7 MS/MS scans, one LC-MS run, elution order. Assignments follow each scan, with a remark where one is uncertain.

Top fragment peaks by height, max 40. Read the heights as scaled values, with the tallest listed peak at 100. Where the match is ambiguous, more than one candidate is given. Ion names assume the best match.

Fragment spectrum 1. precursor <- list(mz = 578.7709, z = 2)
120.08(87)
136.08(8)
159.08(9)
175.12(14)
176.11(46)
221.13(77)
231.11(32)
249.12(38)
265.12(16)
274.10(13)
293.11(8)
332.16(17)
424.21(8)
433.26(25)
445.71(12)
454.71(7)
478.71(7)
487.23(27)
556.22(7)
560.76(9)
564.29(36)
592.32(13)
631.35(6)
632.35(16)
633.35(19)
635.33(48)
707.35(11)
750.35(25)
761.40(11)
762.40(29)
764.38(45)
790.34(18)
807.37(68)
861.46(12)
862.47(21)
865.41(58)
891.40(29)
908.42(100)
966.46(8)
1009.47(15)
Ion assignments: 908.42 [y8]; 120.08 [F immonium]; 221.13 [a2]; 807.37 [y7]; 635.33 [y5]; 249.12 [b2]; 564.29 [y4]; 231.11 [b2-H2O]; 891.40 [y8-NH3]; 750.35 [y6]; 790.34 [y7-NH3]; 332.16 [b3-H2O]; 1009.47 [y9]; 175.12 [y1]; 274.10 [int(TGD)]; 445.71 [y8-H2O++]; 159.08 [int(TG)]; 454.71 [y8++]
Call: FTTGDAMSK(+43.01)R
Match confidence: very likely, 90%
Lower-ranked matches: -

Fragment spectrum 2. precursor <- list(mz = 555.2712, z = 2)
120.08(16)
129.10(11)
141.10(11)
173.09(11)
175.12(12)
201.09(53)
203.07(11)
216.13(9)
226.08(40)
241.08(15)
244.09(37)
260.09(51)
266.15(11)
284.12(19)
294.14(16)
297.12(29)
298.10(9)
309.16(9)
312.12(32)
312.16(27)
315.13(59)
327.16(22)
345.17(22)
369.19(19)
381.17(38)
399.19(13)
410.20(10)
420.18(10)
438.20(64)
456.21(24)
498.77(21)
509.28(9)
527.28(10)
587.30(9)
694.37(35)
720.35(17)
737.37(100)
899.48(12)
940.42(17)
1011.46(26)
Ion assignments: 737.37 [y5]; 260.09 [b3]; 369.19 [y5++]; 720.35 [y5-NH3]; 175.12 [y1]; 203.07 [b2]; 509.28 [y3]
Call: SDGIPMYK(+43.01)R
Match confidence: very likely, 90%
Lower-ranked matches: -

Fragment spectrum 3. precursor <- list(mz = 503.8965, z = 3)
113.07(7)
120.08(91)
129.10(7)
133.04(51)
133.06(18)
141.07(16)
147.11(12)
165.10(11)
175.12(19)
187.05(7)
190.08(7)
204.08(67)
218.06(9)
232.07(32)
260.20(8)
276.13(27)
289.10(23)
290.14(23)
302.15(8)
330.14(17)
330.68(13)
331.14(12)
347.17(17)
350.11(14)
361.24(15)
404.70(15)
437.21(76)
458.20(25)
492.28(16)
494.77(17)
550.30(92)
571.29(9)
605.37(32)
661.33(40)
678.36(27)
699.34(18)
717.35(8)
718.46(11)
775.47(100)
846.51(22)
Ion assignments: 133.04 [C(cam) immonium]; 133.06 [y1]; 699.34 [b8-H2O]; 350.11 [y3]; 717.35 [b8]; 190.08 [y2]
Call: VPAAYAGSLC(+57.02)GLC(+57.02)GN
Match confidence: likely, 80%
Lower-ranked matches: -

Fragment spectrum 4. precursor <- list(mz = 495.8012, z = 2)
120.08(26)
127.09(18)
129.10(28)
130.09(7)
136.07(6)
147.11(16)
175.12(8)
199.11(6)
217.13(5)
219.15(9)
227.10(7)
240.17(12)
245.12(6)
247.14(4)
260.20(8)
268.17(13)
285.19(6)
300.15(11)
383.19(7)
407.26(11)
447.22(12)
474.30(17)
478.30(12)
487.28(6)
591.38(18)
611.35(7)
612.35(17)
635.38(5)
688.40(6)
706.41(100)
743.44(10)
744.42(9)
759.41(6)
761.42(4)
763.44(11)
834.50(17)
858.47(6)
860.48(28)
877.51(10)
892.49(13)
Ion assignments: 706.41 [y6]; 860.48 [y7-NH3]; 129.10 [y1-H2O]; 120.08 [F immonium]; 591.38 [y5]; 147.11 [y1]; 268.17 [b2-NH3]; 447.22 [int(DLAF)]; 478.30 [y4]; 407.26 [y3]; 300.15 [int(DLA)]; 877.51 [y7]; 260.20 [y2]; 130.09 [y1-NH3]; 383.19 [b3-NH3]; 487.28 [precursor-NH3++]; 688.40 [y6-H2O]; 285.19 [b2]
Call: LK(+43.01)DLAFLK
Match confidence: very likely, 90%
Lower-ranked matches: -

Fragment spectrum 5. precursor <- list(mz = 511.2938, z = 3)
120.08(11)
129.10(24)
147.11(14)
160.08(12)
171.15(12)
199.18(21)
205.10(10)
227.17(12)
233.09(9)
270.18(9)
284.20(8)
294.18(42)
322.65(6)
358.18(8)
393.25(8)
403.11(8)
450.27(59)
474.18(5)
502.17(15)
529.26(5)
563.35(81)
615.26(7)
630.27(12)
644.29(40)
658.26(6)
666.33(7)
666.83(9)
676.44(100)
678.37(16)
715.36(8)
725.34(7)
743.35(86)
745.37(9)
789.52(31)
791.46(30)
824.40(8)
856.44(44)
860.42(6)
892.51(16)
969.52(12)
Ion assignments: 676.44 [y6]; 743.35 [b7]; 563.35 [y5]; 450.27 [y4]; 856.44 [b8]; 294.18 [y2]; 644.29 [b6]; 789.52 [y7]; 129.10 [y1-H2O]; 199.18 [int(II-CO)]; 147.11 [y1]; 227.17 [int(II)]; 969.52 [b9]; 120.08 [F immonium]; 270.18 [int(IGV)]; 393.25 [y3]; 403.11 [int(DGDD)]; 284.20 [int(IIG)]; 715.36 [a7]; 725.34 [b7-H2O]; 322.65 [b6++]; 529.26 [b5]
Call: LKDGDDVIIIGVFK
Match confidence: near certain, 99%
Lower-ranked matches: -

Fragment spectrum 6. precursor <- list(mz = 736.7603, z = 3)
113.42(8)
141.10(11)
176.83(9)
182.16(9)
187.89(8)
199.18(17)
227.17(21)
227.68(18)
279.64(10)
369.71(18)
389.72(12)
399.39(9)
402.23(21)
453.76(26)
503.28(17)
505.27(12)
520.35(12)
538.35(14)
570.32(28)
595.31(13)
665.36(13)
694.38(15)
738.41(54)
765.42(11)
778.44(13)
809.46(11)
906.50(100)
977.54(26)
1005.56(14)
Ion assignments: 906.50 [y10]; 738.41 [y8]; 570.32 [y6]; 453.76 [y10++]; 977.54 [y11]; 402.23 [y4]; 227.17 [b2]; 369.71 [y8++]; 199.18 [a2]; 694.38 [int(PQQLQV)]; 538.35 [b5]; 778.44 [y16-H2O++]; 665.36 [int(PTLPQQ)]; 595.31 [int(PQQLQ)]; 520.35 [b5-H2O]; 505.27 [int(PAPAPA)]; 809.46 [y9]
Call: ILPTLPQQLQVAPAPAPAPGTK
Match confidence: very likely, 90%
Lower-ranked matches: -

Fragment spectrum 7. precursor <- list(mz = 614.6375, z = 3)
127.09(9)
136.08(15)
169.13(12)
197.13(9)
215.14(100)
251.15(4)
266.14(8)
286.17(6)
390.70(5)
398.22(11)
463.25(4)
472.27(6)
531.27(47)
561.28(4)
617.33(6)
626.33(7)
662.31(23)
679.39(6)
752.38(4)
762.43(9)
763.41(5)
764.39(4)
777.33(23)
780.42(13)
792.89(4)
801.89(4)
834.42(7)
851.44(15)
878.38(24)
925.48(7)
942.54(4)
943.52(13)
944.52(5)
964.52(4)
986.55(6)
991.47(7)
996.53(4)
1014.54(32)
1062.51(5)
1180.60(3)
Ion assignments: 215.14 [int(LT)]; 531.27 [y4]; 878.38 [y7]; 662.31 [y5]; 777.33 [y6]; 851.44 [b7]; 169.13 [a2]; 197.13 [b2]; 266.14 [y4++]; 991.47 [y8]; 286.17 [int(ALT)]; 1062.51 [y9]; 390.70 [b6++]; 964.52 [b8]; 1180.60 [b10]
Call: VPPEWK(+43.01)ALTDMPQMR
Match confidence: likely, 70%
Lower-ranked matches: (+43.01)-VPPEWKALTDMPQMR (long shot, 15%)

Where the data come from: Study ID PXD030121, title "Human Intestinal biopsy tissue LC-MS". Sample from Homo sapiens. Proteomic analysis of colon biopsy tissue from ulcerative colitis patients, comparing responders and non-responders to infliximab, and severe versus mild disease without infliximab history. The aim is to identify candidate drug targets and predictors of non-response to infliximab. Biopsy ground in liquid nitrogen, TCA/acetone precipitation, urea solubilisation, reduction/alkylation, trypsin digestion; EASY-nLC 1200 nanoflow LC, Orbitrap Exploris 480, label-free. The sample: material: colon biopsy tissue; clinical group: severe ulcerative colitis; treatment: none (no infliximab history). The digesting enzyme was trypsin. The fragmentation method was HCD, and the measurements were made on Orbitrap Exploris 480.